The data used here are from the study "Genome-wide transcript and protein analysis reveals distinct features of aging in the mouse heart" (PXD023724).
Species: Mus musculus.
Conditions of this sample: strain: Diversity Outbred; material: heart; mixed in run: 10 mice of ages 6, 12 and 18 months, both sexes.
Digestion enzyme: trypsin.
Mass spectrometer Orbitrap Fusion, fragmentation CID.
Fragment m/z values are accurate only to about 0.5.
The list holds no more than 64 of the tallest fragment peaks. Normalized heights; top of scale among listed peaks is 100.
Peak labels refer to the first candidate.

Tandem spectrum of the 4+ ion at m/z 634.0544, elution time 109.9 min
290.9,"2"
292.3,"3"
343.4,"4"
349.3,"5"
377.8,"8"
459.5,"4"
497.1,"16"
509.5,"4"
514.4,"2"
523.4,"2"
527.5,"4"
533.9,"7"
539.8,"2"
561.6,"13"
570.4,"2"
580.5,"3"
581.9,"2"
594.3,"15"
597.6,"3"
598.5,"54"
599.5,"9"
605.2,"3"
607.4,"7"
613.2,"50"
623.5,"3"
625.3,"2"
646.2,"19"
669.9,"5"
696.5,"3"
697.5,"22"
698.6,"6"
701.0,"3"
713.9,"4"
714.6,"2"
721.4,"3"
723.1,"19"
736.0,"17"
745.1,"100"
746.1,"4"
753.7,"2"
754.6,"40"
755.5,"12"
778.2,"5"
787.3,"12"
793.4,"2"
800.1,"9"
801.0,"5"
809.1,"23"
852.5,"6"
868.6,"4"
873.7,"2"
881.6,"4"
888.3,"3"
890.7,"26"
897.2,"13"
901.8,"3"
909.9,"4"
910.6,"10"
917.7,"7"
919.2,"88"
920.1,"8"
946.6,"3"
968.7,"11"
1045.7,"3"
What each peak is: none made
Rank 1: not identified